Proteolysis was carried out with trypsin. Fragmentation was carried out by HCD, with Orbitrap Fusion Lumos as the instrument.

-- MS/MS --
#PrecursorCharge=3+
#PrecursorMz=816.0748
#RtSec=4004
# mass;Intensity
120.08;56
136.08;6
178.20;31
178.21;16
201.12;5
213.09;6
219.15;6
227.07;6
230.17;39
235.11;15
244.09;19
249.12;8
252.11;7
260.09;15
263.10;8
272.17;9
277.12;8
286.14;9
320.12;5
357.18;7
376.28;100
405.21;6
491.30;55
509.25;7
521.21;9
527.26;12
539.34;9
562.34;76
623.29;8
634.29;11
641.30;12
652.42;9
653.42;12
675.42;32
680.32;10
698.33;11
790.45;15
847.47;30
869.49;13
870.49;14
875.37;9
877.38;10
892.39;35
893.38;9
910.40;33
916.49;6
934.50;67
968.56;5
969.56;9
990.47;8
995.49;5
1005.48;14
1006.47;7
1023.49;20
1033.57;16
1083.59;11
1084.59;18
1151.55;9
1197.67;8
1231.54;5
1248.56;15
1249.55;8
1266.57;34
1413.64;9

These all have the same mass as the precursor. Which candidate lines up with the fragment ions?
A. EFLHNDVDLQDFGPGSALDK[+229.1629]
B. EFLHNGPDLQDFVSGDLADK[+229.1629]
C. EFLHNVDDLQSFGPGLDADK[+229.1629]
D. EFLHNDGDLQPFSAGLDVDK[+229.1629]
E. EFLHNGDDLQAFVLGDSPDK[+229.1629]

Choice B, EFLHNGPDLQDFVSGDLADK[+229.1629]. The number of matched b and y ions is 6 for A, 17 for B, 8 for C, 8 for D and 6 for E.

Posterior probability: 99%
Peak labels: immonium F = 120.08, internal PD = 213.09, intact tag = 230.17, internal DF-CO = 235.11, internal QD = 244.09, a2 = 249.12, internal HN = 252.11, internal SGD = 260.09, internal DF = 263.10, b2 = 277.12, internal GDL = 286.14, internal DLQ = 357.18, y1 = 376.28, y2 = 491.30, b4-H2O = 509.25, b4 = 527.26, y3 = 562.34, b5-H2O = 623.29, b5 = 641.30, y4 = 675.42, b6-H2O = 680.32, b6 = 698.33, y5 = 790.45, y6 = 847.47, b8-H2O = 892.39, b8-NH3 = 893.38, b8 = 910.40, y7-H2O = 916.49, y7 = 934.50, a9 = 995.49, b9-H2O = 1005.48, b9-NH3 = 1006.47, b9 = 1023.49, y8 = 1033.57, b10 = 1151.55, b11-H2O = 1248.56, b11-NH3 = 1249.55, b11 = 1266.57, b12 = 1413.64